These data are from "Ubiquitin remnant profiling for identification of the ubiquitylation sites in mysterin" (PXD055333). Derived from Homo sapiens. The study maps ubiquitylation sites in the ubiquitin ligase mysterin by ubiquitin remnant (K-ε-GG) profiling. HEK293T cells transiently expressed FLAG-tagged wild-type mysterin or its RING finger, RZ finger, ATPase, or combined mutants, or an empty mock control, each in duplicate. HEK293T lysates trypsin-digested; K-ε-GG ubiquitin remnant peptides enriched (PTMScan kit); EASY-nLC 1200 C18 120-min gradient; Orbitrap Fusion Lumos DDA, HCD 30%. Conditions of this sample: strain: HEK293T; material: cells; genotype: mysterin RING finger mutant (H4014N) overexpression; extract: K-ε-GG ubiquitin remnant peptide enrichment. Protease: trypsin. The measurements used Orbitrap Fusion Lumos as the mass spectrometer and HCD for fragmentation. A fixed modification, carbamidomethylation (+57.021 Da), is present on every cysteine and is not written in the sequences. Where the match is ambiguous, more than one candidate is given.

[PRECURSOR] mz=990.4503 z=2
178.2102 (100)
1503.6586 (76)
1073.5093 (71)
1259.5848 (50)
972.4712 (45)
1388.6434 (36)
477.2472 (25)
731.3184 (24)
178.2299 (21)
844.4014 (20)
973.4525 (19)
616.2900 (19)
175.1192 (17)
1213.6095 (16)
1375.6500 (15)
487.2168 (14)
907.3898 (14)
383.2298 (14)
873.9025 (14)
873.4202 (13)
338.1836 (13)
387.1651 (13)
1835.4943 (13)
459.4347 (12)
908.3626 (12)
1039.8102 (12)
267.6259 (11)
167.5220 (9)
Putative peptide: SFK(+114.04)DEWTQLDMFYR
P(correct): 0.99
Alternatives: none close
Modified residues: a diglycine remnant of ubiquitin on K3; Monoisotopic mass: 1978.8883 Da; Precursor mass error: -1.2 ppm; Intensity explained: 59%; Bond coverage: 10 of 13; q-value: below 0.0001; Observed mass: 1978.886 Da; Order not fixed by the main ion series: S1-K3, M11-F12
Peak annotations: y1 at 175.1192; y2 at 338.1836; b3 at 477.2472; internal K(+114.04)DE at 487.2168; y4 at 616.2900; y5 at 731.3184; y6 at 844.4014; b6 at 907.3898; y7 at 972.4712; y8 at 1073.5093; y9 at 1259.5848; y10 at 1388.6434; y11 at 1503.6586